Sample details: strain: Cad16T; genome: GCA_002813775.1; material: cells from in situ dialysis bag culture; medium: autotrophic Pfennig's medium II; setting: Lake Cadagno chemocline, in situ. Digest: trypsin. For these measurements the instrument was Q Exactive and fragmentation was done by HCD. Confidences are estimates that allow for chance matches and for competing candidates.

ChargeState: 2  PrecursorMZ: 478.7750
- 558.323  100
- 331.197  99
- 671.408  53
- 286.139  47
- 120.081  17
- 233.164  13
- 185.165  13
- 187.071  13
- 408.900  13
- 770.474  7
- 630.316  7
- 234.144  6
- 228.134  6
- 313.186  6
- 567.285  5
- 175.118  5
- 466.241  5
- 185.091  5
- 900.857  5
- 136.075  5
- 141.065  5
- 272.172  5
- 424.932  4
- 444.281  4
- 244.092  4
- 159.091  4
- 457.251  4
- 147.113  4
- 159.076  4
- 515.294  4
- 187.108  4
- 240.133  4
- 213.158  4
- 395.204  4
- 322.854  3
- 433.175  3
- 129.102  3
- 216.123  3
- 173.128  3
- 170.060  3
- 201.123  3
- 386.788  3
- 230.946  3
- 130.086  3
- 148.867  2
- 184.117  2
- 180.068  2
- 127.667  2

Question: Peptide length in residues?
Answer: A total of 10 residues.

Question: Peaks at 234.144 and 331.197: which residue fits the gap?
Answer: Taking the difference yields 97.053, in agreement with proline (P), residue mass 97.053.

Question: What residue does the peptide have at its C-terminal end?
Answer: K, lysine.

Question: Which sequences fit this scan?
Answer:
#1 ADVIGGLPSK | 0.99

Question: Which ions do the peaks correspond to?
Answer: 129.102 y1-H2O; 130.086 y1-NH3; 147.113 y1; 159.076 a2; 185.091 PS internal; 185.165 VI-CO internal; 187.071 b2; 213.158 VI internal; 228.134 IGG internal; 234.144 y2; 286.139 b3; 313.186 y3-H2O; 331.197 y3; 444.281 y4; 558.323 y6; 671.408 y7; 770.474 y8

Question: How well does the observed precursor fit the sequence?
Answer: Computed m/z 478.7742, giving +1.7 ppm error.

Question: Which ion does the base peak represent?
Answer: m/z 558.323: y6, the last 6 residues (GGLPSK), charge 1+.

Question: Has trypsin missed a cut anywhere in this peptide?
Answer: Count: 0.

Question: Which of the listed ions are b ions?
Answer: b2 and b3.